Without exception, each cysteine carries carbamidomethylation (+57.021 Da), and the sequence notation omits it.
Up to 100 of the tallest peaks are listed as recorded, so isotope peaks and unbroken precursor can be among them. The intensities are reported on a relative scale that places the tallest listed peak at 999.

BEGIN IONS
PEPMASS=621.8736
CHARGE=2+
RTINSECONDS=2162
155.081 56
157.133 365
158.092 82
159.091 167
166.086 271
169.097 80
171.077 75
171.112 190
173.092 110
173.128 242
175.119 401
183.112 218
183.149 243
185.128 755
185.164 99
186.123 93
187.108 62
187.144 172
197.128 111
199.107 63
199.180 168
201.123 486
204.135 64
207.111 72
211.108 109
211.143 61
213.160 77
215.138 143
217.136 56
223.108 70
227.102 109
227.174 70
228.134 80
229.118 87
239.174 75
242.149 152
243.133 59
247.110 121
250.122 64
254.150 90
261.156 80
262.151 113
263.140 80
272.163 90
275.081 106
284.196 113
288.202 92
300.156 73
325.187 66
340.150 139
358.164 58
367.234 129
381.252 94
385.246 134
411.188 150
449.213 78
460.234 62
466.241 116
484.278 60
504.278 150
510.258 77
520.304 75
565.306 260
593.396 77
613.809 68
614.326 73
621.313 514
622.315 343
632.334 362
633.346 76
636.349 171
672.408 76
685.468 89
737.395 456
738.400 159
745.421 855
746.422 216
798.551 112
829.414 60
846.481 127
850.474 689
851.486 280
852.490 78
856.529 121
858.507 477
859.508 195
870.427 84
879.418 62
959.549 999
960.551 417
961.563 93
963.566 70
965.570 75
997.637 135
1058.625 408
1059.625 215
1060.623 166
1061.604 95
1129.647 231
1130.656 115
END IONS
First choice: IAVTLLQEISR
Probability: 99%
Molecular formula: C55H99N15O17
Precursor error: -1.4 ppm
Explained intensity: 43%
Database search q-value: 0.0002
Neutral mass: 1241.733 Da
Peak identities:
157.133 → a2
158.092 → y1-NH3
175.119 → y1
185.128 → b2
254.150 → int(AVT-H2O)
262.151 → y2
272.163 → int(AVT)
284.196 → b3
367.234 → b4-H2O
385.246 → b4
484.278 → int(LLQE)
504.278 → y4
593.396 → b6-H2O
614.326 → y5-H2O
632.334 → y5
745.421 → y6
746.422 → y6+i
858.507 → y7
859.508 → y7+i
959.549 → y8
960.551 → y8+i
961.563 → y8+2i
1058.625 → y9
1059.625 → y9+i
1060.623 → y9+2i
1129.647 → y10
1130.656 → y10+i

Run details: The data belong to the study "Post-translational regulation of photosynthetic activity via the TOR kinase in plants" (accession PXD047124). Material from Nicotiana benthamiana was analysed. Sample details: material: leaf; treatment: biotin labelling; time: 30 min; extract: streptavidin enrichment of biotinylated proteins. The proteins had been digested by trypsin. How were the spectra acquired? On Q Exactive, using HCD.